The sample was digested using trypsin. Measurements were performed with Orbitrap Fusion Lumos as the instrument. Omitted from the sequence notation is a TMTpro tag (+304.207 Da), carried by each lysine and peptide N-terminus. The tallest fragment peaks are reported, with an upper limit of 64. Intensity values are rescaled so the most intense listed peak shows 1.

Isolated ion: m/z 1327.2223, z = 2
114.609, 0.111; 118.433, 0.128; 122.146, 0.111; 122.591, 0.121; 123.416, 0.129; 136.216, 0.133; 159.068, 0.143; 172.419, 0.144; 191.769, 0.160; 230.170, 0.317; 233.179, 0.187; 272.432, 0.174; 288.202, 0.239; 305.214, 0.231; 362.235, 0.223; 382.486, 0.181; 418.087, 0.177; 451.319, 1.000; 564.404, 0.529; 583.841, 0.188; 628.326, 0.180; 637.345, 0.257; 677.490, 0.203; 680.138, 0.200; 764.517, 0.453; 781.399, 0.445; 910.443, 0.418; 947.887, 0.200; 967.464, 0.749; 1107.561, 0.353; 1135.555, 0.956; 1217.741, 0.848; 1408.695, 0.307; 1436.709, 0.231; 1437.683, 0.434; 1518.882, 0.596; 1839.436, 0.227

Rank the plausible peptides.
1. GSSTGSEGPAPGFPENLSLLK (confidence 99%)

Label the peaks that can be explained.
{"451.319": "y1", "564.404": "y2", "677.490": "y3", "764.517": "y4", "1217.741": "y8", "1518.882": "y11", "362.235": "b1", "637.345": "b4", "781.399": "b6", "910.443": "b7", "967.464": "b8", "1135.555": "b10", "1107.561": "a10", "305.214": "whole tag"}